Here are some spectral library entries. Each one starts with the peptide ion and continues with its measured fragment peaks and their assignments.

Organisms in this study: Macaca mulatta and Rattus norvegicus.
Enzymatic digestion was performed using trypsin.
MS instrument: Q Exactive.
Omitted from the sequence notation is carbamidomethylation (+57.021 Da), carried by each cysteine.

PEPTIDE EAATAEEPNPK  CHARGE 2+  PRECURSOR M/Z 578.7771
84.045|255 <imm. E-H2O>
84.081|475 <imm. K-NH3>
86.097|124
102.055|311 <a1>
110.071|85
129.102|1000 <y1-H2O>
130.086|133 <y1-NH3>
141.102|94
145.097|97
147.113|221 <y1>
152.020|149
155.081|129
161.037|89
163.052|88
167.081|84
169.097|91
169.133|124
173.092|258 <a2>
175.118|272
183.076|126 <b2-H2O>
191.048|189
200.139|181
201.087|239 <b2>
226.118|90
244.165|218 <y2>
258.144|130
260.069|131
266.149|114
267.046|113
272.122|97 <b3>
337.149|122
442.192|137
455.261|277 <y4>
529.811|93
601.316|117
610.280|110
713.344|218 <y6>
725.309|93
784.381|199 <y7>
885.428|138 <y8>
Certainty: confident

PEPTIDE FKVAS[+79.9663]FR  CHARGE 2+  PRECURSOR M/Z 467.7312
66.283|13
70.066|136
72.081|67 <imm. V>
84.045|27
84.081|227 <imm. K-NH3>
86.097|63
102.055|13
110.071|23
112.087|23 <imm. R-NH3>
120.081|160 <imm. F>
129.102|1000
130.086|28
136.062|29
147.112|35
175.119|43 <y1>
183.149|27
211.144|15
231.149|30
256.164|34
259.143|18 <b2-NH3>
276.170|109 <b2>
322.187|75 <y2>
336.695|34
345.207|76 <y6-H3PO4(2+)>
357.227|15 <b3-H2O>
374.181|24
375.237|55 <b3>
391.209|31 <y3-H3PO4>
394.196|13 <y6(2+)>
418.742|46 <p-H3PO4(2+)>
462.244|239 <y4-H3PO4>
543.300|19
544.289|15
561.312|671 <y5-H3PO4>
579.324|17
659.286|34 <y5>
689.406|35 <y6-H3PO4>
Certainty: confident